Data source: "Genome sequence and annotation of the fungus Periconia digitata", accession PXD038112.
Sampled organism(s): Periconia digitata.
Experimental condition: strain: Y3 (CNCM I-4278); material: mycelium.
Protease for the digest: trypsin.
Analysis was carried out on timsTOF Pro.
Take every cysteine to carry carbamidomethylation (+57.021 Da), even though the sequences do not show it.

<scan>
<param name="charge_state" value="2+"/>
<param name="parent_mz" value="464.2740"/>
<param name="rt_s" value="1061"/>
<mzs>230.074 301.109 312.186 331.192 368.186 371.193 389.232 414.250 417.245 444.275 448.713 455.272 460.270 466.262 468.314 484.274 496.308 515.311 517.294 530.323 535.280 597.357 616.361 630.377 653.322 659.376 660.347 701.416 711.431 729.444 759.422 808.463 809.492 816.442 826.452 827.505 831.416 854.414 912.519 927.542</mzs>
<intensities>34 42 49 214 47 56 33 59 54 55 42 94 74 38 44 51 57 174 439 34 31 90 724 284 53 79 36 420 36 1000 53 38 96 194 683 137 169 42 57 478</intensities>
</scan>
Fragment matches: 331.192 -> y3; 444.275 -> y4; 515.311 -> y5; 616.361 -> y6; 729.444 -> y7; 312.186 -> b3; 484.274 -> b5; 597.357 -> b6; 711.431 -> y7-H2O; 466.262 -> b5-H2O; 455.272 -> prec-H2O^2+; 927.542 -> prec; 496.308 -> int PLTAL
Suggested sequence: TPLTALPSK - 0.99
Chemical formula: C42H74N10O13
Intensity explained: 48%
Bond coverage: 5 of 8
Species: Periconia digitata
Residues whose order the peaks leave open: T1-P2, P7-K9